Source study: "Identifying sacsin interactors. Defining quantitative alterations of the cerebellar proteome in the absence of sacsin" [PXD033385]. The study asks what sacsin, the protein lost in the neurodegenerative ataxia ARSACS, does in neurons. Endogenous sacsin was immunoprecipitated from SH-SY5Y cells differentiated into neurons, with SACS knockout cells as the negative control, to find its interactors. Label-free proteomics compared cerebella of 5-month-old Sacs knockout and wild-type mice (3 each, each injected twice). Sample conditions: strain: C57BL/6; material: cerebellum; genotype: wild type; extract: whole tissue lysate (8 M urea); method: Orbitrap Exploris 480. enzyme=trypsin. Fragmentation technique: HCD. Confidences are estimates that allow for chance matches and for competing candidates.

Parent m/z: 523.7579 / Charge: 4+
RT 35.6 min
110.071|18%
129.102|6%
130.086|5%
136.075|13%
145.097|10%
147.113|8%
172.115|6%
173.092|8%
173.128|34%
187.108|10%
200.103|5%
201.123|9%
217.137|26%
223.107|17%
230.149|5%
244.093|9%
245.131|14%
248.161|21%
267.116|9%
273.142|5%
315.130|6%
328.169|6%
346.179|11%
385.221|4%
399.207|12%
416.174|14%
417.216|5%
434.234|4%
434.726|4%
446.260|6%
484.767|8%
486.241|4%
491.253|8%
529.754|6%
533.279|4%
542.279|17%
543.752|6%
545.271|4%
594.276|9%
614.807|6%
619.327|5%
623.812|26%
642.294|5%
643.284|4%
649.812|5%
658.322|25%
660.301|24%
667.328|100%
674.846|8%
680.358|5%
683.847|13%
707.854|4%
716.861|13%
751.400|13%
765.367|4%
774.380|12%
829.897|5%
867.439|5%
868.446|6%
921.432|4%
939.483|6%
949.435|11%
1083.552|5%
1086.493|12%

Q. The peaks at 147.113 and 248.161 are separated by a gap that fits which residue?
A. The gap equals 101.048 and corresponds to threonine (T), which has a residue mass of 101.048.

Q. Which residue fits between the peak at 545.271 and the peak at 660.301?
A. Gap of 115.030 observed, consistent with residue mass 115.027 for aspartate (D).

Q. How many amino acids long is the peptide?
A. Its length is 18 residues.

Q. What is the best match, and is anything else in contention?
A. MLTAQDVSYDEARNLHTK
Conf.: secure, 99%
Could also be: none found

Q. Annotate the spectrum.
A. 147.113 [y1] | 248.161 [y2] | 385.221 [y3] | 484.767 [y8^2] | 1083.552 [y9] | 542.279 [y9^2] | 623.812 [y10^2] | 667.328 [y11^2] | 716.861 [y12^2] | 774.380 [y13^2] | 245.131 [b2] | 346.179 [b3] | 417.216 [b4] | 545.271 [b5] | 660.301 [b6] | 129.102 [y1-H2O] | 130.086 [y1-NH3] | 230.149 [y2-H2O] | 533.279 [y9-H2O^2] | 614.807 [y10-H2O^2] | 658.322 [y11-H2O^2] | 707.854 [y12-H2O^2] | 765.367 [y13-H2O^2] | 829.897 [y14-NH3^2] | 328.169 [b3-H2O] | 399.207 [b4-H2O] | 642.294 [b6-H2O] | 217.137 [a2] | 145.097 [int(TA-CO)] | 173.092 [int(TA)] | 187.108 [int(VS)] | 200.103 [int(AQ)] | 244.093 [int(QD)] | 315.130 [int(AQD)] | 416.174 [int(TAQD)] | 110.071 [Imm-H] | 136.075 [Imm-Y]